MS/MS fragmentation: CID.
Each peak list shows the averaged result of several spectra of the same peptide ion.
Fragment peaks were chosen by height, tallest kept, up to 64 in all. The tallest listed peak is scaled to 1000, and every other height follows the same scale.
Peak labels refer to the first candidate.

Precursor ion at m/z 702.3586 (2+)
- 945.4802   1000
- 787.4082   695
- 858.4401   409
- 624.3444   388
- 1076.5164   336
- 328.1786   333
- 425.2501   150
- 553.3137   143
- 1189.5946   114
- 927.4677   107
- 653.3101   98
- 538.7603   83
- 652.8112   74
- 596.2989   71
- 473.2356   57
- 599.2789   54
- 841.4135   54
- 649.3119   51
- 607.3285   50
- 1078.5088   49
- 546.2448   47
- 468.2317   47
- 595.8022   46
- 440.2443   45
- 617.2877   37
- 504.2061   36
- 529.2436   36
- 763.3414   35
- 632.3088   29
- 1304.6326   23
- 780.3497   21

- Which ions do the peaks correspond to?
  * 425.2501 = y3
* 553.3137 = y4
* 624.3444 = y5
* 787.4082 = y6
* 858.4401 = y7
* 945.4802 = y8
* 473.2356 = y8++
* 1076.5164 = y9
* 538.7603 = y9++
* 1189.5946 = y10
* 1304.6326 = y11
* 652.8112 = y11++
* 328.1786 = b3
* 546.2448 = b5
* 617.2877 = b6
* 780.3497 = b7
* 607.3285 = y5-NH3
* 841.4135 = y7-NH3
* 927.4677 = y8-H2O
* 599.2789 = b6-H2O
* 653.3101 = y11++ M+1

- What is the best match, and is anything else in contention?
  #1 VDLMSAYAQHLR (confidence 99%)

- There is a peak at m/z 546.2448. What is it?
  Peak m/z 546.2448 -> b5: the first 5 residues (VDLMS), charge 1+.